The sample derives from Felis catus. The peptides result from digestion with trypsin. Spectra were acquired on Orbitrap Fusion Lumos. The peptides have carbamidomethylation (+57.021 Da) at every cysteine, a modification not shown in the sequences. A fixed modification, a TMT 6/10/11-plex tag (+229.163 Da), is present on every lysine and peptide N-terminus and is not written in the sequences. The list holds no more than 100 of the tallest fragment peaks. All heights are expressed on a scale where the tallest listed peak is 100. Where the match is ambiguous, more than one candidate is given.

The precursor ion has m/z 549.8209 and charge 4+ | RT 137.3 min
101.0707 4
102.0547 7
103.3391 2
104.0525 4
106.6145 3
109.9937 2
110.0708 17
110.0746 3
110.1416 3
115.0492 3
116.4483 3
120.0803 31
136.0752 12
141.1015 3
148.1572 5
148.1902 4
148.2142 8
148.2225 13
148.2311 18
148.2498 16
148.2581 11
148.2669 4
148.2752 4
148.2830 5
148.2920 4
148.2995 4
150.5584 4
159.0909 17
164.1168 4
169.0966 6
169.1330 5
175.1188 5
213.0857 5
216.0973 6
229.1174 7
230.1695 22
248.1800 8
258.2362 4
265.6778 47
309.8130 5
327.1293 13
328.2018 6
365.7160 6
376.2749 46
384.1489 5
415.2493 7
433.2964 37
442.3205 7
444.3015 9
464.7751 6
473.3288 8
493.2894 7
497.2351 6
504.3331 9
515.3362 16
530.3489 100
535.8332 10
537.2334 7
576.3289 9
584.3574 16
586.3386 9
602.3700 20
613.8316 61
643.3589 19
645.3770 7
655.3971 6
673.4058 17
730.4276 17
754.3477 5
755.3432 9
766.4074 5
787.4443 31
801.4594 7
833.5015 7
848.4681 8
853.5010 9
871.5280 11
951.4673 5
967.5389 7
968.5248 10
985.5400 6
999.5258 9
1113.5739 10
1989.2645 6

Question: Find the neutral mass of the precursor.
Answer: 2195.254 Da, obtained as 4 × (m/z − 1.00728).

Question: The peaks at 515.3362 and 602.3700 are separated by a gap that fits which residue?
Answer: Measured gap 87.0338 versus residue mass 87.0320: a match to serine (S).

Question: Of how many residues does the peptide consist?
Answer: Residues: 18.

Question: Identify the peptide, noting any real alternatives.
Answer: TLASAGGPDNLVLLDPGK
Est. probability: 99%
Lower-ranked matches: nothing close

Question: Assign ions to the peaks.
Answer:
- 115.0492: int GG
- 213.0857: int PD
- 216.0973: int SAG
- 229.1174: int LD
- 230.1695: whole tag
- 265.6778: y3(2+)
- 327.1293: int PDN
- 376.2749: y1
- 384.1489: int GPDN
- 433.2964: y2
- 444.3015: b2
- 515.3362: b3
- 530.3489: y3
- 584.3574: b4-18
- 602.3700: b4
- 645.3770: y4
- 655.3971: b5-18
- 673.4058: b5
- 730.4276: b6
- 787.4443: b7
- 999.5258: b9
- 1113.5739: b10

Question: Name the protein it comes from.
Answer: Class II aldolase/adducin N-terminal domain-containing protein (ADD1, A0ABI7ZVS1), residues 331 to 348.